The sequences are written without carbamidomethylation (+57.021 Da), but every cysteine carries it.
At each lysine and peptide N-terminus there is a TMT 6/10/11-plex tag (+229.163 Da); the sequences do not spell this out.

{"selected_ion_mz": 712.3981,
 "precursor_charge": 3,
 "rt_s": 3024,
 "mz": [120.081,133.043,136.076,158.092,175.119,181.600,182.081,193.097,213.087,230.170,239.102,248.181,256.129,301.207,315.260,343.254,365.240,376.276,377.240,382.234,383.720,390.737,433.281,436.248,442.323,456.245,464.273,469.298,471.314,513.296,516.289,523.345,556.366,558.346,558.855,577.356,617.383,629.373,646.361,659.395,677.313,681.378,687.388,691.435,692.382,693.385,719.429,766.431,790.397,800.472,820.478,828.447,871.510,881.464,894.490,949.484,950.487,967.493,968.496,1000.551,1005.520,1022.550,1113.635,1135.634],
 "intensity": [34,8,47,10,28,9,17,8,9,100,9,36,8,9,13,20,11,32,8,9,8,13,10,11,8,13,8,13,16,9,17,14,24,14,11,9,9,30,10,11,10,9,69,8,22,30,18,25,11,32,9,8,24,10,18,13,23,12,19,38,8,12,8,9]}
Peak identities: tag ion = 230.170, b4+ = 687.388, b7+ = 1000.551, b5+ = 800.472, y5+ = 629.373, y1+ = 175.119, y6+ = 766.431, b6+ = 871.510, b1+ = 343.254, y7+ = 894.490, y4+ = 516.289, b2+ = 471.314, b3+ = 558.346, a1+ = 315.260, y8+ = 1022.550, a4+ = 659.395, y1-NH3+ = 158.092, y9+ = 1135.634, y8-NH3+ = 1005.520, y6++ = 383.720, b8+ = 1113.635
Proposed peptide: LQSEIAELQQHLNQVR
Reliability: high, 99%
Formula: C89[13C]4H156N27[15N]O29
Theoretical neutral mass: 2134.1698 Da
Share of listed intensity explained: 45%
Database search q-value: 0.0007
Neutral mass: 2134.172 Da

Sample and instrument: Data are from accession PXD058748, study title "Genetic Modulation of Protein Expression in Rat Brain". Sample organism: Rattus norvegicus. Experimental condition: material: whole brain. Proteins were digested with trypsin. Instrument and fragmentation method: Orbitrap Fusion, HCD.